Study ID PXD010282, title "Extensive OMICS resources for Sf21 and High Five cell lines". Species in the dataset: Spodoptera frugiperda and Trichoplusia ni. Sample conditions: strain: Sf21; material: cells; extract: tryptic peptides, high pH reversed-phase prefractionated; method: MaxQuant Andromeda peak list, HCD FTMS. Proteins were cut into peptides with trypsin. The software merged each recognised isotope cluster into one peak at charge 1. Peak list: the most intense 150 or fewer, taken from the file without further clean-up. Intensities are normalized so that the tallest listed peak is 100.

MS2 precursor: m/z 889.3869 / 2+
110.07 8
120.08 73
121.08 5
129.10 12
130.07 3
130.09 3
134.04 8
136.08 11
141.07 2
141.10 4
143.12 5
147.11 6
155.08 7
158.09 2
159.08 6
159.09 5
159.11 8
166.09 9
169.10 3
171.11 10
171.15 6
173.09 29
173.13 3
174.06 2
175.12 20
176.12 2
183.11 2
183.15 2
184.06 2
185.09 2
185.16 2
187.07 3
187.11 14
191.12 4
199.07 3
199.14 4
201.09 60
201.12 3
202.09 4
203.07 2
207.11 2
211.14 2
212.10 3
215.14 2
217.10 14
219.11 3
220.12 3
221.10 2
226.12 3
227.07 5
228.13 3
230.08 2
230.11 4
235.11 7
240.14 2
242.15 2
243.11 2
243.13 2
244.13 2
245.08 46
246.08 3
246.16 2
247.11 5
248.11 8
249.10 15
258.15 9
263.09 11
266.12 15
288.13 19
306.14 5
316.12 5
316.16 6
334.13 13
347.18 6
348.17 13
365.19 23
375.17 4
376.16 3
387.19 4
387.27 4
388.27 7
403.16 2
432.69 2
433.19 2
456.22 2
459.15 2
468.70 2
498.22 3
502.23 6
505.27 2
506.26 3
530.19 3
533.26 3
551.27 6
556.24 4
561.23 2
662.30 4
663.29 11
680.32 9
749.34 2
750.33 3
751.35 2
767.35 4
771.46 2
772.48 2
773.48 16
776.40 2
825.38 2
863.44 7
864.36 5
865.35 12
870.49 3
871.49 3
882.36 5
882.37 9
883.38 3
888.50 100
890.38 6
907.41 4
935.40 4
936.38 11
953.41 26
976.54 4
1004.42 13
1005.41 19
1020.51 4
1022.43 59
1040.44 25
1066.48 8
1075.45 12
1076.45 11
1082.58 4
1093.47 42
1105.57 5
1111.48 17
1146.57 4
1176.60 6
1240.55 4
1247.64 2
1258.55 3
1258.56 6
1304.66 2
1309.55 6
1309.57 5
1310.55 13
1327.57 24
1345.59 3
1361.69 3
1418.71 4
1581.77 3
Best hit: QHVWESDASAFSVAED
Certainty: confident
Competing matches: none
Modified residues: none
Molecular formula: C77H108N20O29
Intensity explained: 61%
Backbone bonds with an ion: 14 of 15
Precursor neutral mass: 1776.759 Da
Termini: one end was not made by the enzyme
Labelled peaks: imm H 110.07 | imm F 120.08 | imm F M+1 121.08 | y1 134.04 | int AS-H2O 141.07 | int VA-CO 143.12 | int AS 159.08 | imm W 159.09 | int SV-CO 159.11 | int SV-H2O 169.10 | int VA 171.11 | int AE-CO 173.09 | int DA 187.07 | int SV 187.11 | int AF-CO 191.12 | int AE 201.09 | int AE M+1 202.09 | int SD 203.07 | int FS-CO 207.11 | int ASA-H2O 212.10 | int FS-H2O 217.10 | int AF 219.11 | int ASA 230.11 | int FS 235.11 | int SVA-H2O 240.14 | y2-H2O 245.08 | y2-H2O M+1 246.08 | b2-H2O 248.11 | b2-NH3 249.10 | int SVA 258.15 | y2 263.09 | b2 266.12 | int SAF-H2O 288.13 | int SAF 306.14 | y3-H2O 316.12 | y3 334.13 | b3-H2O 347.18 | b3-NH3 348.17 | b3 365.19 | y4 433.19 | int VWES 502.23 | b4-H2O 533.26 | b4 551.27 | b10²⁺ 556.24 | b5-H2O 662.30 | b5-NH3 663.29 | b5 680.32 | b6-H2O 749.34 | b6-NH3 750.33 | b6 767.35 | b7-H2O 864.36 | b7-NH3 865.35 | b7 882.37 | b7 M+1 883.38 | b8-H2O 935.40 | b8-NH3 936.38 | b8 953.41 | b9-H2O 1022.43 | b9 1040.44 | b10-H2O 1093.47 | b10 1111.48 | b11-H2O 1240.55 | b11 1258.55 | b12-H2O 1327.57 | b12 1345.59